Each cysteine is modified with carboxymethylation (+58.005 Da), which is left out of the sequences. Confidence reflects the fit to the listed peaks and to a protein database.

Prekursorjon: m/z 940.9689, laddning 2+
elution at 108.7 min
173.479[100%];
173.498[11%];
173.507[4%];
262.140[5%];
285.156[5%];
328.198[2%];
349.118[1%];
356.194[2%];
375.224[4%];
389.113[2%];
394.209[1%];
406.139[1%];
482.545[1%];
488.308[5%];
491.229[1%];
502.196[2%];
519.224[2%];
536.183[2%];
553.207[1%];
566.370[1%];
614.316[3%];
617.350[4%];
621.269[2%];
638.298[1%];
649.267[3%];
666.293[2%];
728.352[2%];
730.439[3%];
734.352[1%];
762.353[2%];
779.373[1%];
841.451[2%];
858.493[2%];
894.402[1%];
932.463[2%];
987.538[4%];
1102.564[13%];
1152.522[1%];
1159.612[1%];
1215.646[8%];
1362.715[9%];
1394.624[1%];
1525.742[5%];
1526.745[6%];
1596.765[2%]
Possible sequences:
1. LGNAM[+31.9898]FIDEQLELLDK (90%)
Modified residues: dioxidation on M5
Formula: C82H133N19O29S
Calculated mass: 1879.9237 Da
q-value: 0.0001
Observed mass: 1879.923 Da
Residues the ladder does not order: L1-N3, D15-K16
Matched peaks:
y2	262.14
b3	285.16
a4	328.20
internal NAM[+31.9898]	349.12
b4	356.19
y3	375.22
internal GNAM[+31.9898]	406.14
y4	488.31
a5	491.23
b5-NH3	502.20
b5	519.22
y5	617.35
a6	638.30
b6-NH3	649.27
b6	666.29
y6	730.44
b7-NH3	762.35
b7	779.37
y7	858.49
b8	894.40
p-NH3²⁺	932.46
y8	987.54
y9	1102.56
y10	1215.65
y11	1362.72
y12	1525.74
y12 M+1	1526.75

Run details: The sample derives from Sus scrofa. Conditions of this sample: material: small intestinal submucosa; treatment: decellularized (commercial). Cleavage enzyme: trypsin. Tandem mass spectra were obtained on Orbitrap Fusion.